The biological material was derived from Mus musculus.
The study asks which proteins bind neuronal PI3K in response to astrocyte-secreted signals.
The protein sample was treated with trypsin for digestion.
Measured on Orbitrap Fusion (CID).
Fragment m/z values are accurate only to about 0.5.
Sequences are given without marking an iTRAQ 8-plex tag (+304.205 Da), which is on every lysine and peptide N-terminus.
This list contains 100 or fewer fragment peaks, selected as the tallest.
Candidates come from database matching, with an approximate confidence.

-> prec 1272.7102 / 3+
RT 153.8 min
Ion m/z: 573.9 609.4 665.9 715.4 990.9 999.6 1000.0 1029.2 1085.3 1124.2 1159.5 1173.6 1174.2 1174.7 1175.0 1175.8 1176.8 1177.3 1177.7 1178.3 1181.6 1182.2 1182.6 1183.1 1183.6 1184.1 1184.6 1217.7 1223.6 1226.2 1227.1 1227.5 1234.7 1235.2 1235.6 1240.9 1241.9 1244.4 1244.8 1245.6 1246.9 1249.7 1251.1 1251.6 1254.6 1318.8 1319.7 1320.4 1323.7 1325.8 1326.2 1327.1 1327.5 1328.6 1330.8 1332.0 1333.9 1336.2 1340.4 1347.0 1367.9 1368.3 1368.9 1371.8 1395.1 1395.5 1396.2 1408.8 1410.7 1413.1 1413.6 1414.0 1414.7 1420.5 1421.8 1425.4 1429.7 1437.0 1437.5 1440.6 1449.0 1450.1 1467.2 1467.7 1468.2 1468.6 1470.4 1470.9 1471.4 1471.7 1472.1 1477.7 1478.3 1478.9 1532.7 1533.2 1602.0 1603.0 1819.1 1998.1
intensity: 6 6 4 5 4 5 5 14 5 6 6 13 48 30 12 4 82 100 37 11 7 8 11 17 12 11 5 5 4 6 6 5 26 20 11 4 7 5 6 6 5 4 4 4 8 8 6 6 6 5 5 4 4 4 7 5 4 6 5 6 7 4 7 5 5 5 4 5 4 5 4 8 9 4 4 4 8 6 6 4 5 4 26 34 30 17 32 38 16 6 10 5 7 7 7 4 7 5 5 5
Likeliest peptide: GNPNTESAAALVIYLPEVAPHPVYFPALEK
Est. probability: 0.90
Alternative assignments: nothing close
Molecular formula: C164[13C]14H275N41[15N]2O49; Theoretical neutral mass: 3815.0759 Da; Cleavages seen: 7 of 29; Neutral mass: 3815.109 Da; Residues whose order the peaks leave open: G1-A10, I13-L15, P16-A19, P20-H21, P22-F25, P26-K30
Interpreted peaks: 1367.9 y9, 1602.0 y11, 1998.1 y15, 999.6 y15²⁺, 1217.7 b10, 1330.8 b11, 1429.7 b12, 1819.1 b15, 1478.3 b25²⁺, 1234.7 y19-H2O²⁺, 1332.0 b11 isotope, 1603.0 y11 isotope